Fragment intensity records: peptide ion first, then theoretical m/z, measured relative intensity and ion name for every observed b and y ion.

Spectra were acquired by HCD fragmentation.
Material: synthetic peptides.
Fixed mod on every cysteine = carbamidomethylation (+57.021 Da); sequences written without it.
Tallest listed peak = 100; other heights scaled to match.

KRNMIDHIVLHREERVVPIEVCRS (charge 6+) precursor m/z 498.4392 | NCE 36
106.050 48 y1
261.129 6 y4++
262.151 11 y2
379.703 12 b6++
422.182 100 y3
448.232 50 b7++
504.774 19 b8++
521.250 61 y4
530.287 3 b4
554.308 7 b9++
610.850 4 b10++
627.004 6 y15+++
650.293 29 y5
660.027 8 y16+++
676.374 4 b16+++
709.397 14 b17+++
758.398 12 b6
779.443 12 b19+++

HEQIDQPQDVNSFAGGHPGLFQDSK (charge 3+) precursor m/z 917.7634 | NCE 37
147.113 9 y1
234.145 36 y2
267.109 58 b2
312.143 2 b5++
349.172 13 y3
376.172 2 b6++
395.167 29 b3
424.698 1 b7++
446.232 1 y8++
477.230 13 y4
488.728 1 b8++
508.251 26 b4
546.241 4 b9++
571.783 1 y11++
623.278 51 b5
624.299 29 y5
680.836 1 y13++
696.313 2 b12++
724.352 4 y14++
737.383 10 y6
751.337 82 b6
794.404 13 y7
848.390 2 b7
891.457 100 y8
976.448 6 b8
1000.977 2 y19++
1028.516 4 y9
1085.537 7 y10
1091.475 17 b9
1142.559 14 y11
1190.544 4 b10
1213.596 14 y12
1304.587 1 b11
1360.664 5 y13
1391.619 2 b12
1447.696 3 y14
1561.739 5 y15
1775.835 2 y17

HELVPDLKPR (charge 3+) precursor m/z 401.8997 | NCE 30
175.119 26 y1
240.134 4 b4++
257.179 68 y4++
267.109 41 b2
272.172 100 y2
346.174 6 b6++
363.219 58 y6++
380.193 49 b3
400.267 30 y3
469.295 5 y8++
479.261 72 b4
513.351 24 y4
515.290 5 b9++
576.314 4 b5
628.378 25 y5
691.341 38 b6
725.430 34 y6
804.425 4 b7

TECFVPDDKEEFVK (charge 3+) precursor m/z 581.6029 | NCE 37
147.113 43 y1
231.098 50 b2
246.181 19 y2
390.219 3 y6++
391.128 19 b3
393.250 11 y3
447.732 14 y7++
505.245 10 y8++
522.292 20 y4
538.197 3 b4
553.772 100 y9++
603.306 11 y10++
651.335 25 y5
756.856 3 y12++
779.430 18 y6
894.457 26 y7
1009.484 23 y8
1106.536 98 y9
1205.605 11 y10

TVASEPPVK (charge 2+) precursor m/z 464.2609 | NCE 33
147.113 15 y1
201.123 39 b2
246.181 2 y2
343.234 6 y3
440.287 83 y4
569.329 4 y5
656.361 19 y6
727.398 100 y7
781.409 2 b8

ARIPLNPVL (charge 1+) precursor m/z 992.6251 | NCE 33
228.146 69 b2
328.223 36 y3
341.230 77 b3
438.282 35 b4
442.266 36 y4
551.366 31 b5
652.403 72 y6
665.409 100 b6
861.531 39 b8

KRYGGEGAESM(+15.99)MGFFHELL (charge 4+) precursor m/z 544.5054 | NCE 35
132.102 100 y1
245.186 13 y2
285.203 7 b2
374.690 9 b7++
410.209 42 b8++
474.730 59 b9++
511.287 29 y4
518.246 81 b10++
591.764 59 b11++
601.264 4 b16+++
644.279 5 b17+++
658.356 21 y5
685.795 7 b13++
691.352 14 b6
748.374 11 b7
805.424 11 y6
819.411 17 b8
832.863 7 b15++
862.446 27 y7
948.453 13 b9
993.486 10 y8

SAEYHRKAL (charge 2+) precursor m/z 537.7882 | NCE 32
132.102 6 y1
159.076 70 b2
203.139 7 y2
288.119 47 b3
312.701 13 y5++
331.234 10 y3
394.232 47 y6++
436.722 35 b7++
458.754 52 y7++
472.241 56 b8++
487.335 44 y4
494.272 39 y8++
624.394 100 y5
744.342 9 b6
787.457 77 y6
872.437 8 b7
916.500 64 y7

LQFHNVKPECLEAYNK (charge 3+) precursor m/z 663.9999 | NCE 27
147.113 16 y1
242.150 54 b2
261.156 13 y2
389.218 6 b3
424.219 6 y3
434.245 9 b7++
495.256 14 y4
526.277 8 b4
547.293 6 b9++
562.258 53 y9++
624.299 9 y5
626.306 26 y10++
627.308 7 b10++
640.320 12 b5
675.840 7 y11++
683.850 5 b11++
732.861 27 y12++
737.383 9 y6
739.389 32 b6
748.372 9 b12++
783.890 21 b13++
801.391 51 y13++
865.422 16 b14++
867.484 16 b7
874.925 100 y14++
897.413 13 y7
922.443 8 b15++
938.954 8 y15++
1026.456 6 y8
1123.509 38 y9
1251.604 3 y10

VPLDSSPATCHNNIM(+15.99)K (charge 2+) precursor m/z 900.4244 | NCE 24
197.128 2 b2
294.148 8 y2
310.213 2 b3
407.232 2 y3
425.239 8 b4
512.271 3 b5
599.304 12 b6
601.276 2 y10++
644.792 2 y11++
688.308 13 y12++
745.822 6 y13++
753.854 2 b14++
772.377 2 y6
802.364 4 y14++
827.372 10 b15++
850.890 26 y15++
868.441 100 b9
932.408 3 y7
1028.472 2 b10
1104.492 2 y9
1201.545 22 y10
1288.577 3 y11
1375.609 3 y12

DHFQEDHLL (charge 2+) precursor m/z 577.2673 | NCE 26
132.102 3 y1
245.186 16 y2
253.093 61 b2
382.245 5 y3
400.162 15 b3
455.178 100 b7++
497.272 6 y4
511.720 62 b8++
519.754 17 y8++
528.220 3 b4
626.314 6 y5
657.263 9 b5
754.373 13 y6
772.290 18 b6
901.441 44 y7
909.349 24 b7